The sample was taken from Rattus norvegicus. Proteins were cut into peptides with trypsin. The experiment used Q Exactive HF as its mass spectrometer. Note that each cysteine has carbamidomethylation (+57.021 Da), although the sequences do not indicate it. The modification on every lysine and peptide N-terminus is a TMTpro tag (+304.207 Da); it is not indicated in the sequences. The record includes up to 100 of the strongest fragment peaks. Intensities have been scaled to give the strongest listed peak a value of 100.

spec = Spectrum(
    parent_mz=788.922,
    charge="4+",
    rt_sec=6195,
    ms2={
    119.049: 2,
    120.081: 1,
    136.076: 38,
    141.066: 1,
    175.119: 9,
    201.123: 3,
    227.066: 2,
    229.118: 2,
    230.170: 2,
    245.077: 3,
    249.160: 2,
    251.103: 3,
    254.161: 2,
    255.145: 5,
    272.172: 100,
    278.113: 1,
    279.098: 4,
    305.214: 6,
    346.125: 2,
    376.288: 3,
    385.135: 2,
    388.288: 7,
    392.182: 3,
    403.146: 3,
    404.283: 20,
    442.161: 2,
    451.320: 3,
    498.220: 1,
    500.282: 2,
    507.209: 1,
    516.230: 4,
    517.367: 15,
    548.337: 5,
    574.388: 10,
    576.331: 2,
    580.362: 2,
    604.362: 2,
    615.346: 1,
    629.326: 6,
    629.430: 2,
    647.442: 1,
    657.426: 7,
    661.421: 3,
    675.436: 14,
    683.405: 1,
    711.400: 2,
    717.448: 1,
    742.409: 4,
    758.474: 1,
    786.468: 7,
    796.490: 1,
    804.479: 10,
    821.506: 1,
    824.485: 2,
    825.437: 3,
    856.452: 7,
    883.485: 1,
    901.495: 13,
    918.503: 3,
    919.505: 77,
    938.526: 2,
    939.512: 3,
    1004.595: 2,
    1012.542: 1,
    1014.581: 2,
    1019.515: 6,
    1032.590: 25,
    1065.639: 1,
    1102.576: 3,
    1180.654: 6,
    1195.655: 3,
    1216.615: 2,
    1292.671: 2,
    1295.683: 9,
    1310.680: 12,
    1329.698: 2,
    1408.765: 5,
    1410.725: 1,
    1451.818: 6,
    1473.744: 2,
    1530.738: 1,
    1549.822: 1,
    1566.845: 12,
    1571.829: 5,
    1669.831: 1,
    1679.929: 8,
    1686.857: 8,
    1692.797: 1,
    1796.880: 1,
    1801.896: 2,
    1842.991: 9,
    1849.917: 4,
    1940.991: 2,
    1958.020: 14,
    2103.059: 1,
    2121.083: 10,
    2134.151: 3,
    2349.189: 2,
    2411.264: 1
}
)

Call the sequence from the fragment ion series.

Precursor: m/z 788.922; charge: 4+; neutral mass: 3151.659 Da.

From a start of water plus a proton (19.018), the y ions read from the C-terminal end:
y1 175.119: +156.101 = R
y2 272.172: +97.053 = P
y4 500.282: +228.110 = possibly D + L/I, or E + V, or M + P (order not shown)
y5 629.326: +129.044 = E
y6 742.409: +113.083 = L/I
y7 856.452: +114.043 = N
y8 1019.515: +163.063 = Y
y9 1451.818: +432.303 = K(+304.21)
y10 1566.845: +115.027 = D
y11 1679.929: +113.084 = L/I
y12 1842.991: +163.062 = Y
y13 1958.020: +115.029 = D
y14 2121.083: +163.063 = Y
y16 2349.189: +228.106 = possibly D + L/I, or E + V, or M + P (order not shown)
From the last y ion up to MH+: 803.48 = unidentified residues

b ions read from the N-terminal end; the starting point is a proton (1.007):
b1 404.283: +403.276 = V with the terminal +304.21
b2 517.367: +113.084 = L/I
b3 574.388: +57.021 = G
b4 675.436: +101.048 = T
b5 804.479: +129.043 = E
b6 919.505: +115.026 = D
b7 1032.590: +113.085 = L/I
b8 1195.655: +163.065 = Y
b9 1310.680: +115.025 = D
b10 1473.744: +163.064 = Y
b? 2134.151: +660.407 = unidentified residues
b? 2411.264: +277.113 = possibly N + Y (order not shown)

Reading, N- to C-terminus: VLGTEDLYDYLDKYNLE{228.110}PR (unresolved stretches are given as masses). Any L could be I.

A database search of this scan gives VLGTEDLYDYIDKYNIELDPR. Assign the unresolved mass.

- LD: calculated 228.111, observed 228.110
Peptide mass: 3151.657 Da (calculated).

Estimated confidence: 99%
Explained peaks:
272.172,y2+
919.505,b6+
136.076,imm. Y
1032.590,b7+
404.283,b1+
517.367,b2+
675.436,b4+
1958.020,y13+
901.495,b6-H2O+
1310.680,b9+
1566.845,y10+
574.388,b3+
804.479,b5+
2121.083,y14+
175.119,y1+
1842.991,y12+
1679.929,y11+
657.426,b4-H2O+
786.468,b5-H2O+
856.452,y7+
1019.515,y8+
1451.818,y9+
629.326,y5+
305.214,whole tag
548.337,DK internal
255.145,y2-NH3+
742.409,y6+
279.098,YD internal
245.077,ED internal
1195.655,b8+
661.421,IDK internal
2134.151,b13+
201.123,DL-CO internal
392.182,DLY internal
403.146,GTED internal
376.288,a1+
251.103,YD-CO internal
711.400,DKY internal
346.125,TED internal
1292.671,b9-H2O+
227.066,ED-H2O internal
824.485,YIDK internal
1014.581,b7-H2O+
1473.744,b10+
1004.595,a7+
1940.991,y13-NH3+
254.161,y2-H2O+
500.282,y4+
2349.189,y16+
442.161,YDY internal
229.118,DL internal
647.442,a4+
2103.059,y14-H2O+
507.209,DLYD internal
2411.264,b15+
1549.822,y10-NH3+
278.113,YN internal